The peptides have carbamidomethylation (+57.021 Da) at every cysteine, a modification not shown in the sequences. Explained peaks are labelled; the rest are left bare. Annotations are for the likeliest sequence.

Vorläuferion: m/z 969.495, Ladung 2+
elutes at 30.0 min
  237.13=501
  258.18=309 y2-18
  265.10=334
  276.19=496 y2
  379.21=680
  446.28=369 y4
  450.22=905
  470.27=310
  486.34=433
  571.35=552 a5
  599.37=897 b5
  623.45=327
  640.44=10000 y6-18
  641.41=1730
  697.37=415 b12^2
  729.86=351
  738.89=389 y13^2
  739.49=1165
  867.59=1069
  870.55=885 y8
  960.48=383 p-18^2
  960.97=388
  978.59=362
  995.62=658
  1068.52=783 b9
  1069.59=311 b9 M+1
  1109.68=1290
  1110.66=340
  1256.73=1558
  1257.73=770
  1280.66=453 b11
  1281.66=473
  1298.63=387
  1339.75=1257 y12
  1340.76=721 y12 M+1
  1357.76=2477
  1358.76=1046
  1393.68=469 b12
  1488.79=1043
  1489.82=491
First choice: IQGYHPWADPDIVAVEK (confidence 0.90)
Monoisotopic mass: 1936.9683 Da
Intensity explained: 49%
Cleavages seen: 7 of 16
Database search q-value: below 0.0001
Species: Nitrosopumilus maritimus
Neutral mass: 1936.975 Da

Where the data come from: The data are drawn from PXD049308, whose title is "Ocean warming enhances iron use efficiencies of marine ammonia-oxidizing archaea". The sample was obtained from Nitrosopumilus maritimus SCM1. Experimental condition: strain: SCM1; material: whole cells; medium: trace metal clean medium with 1 mM ammonia. The enzyme used for digestion was trypsin. Source instrument: Orbitrap Fusion. Expect fragment mass errors of up to 0.5 m/z.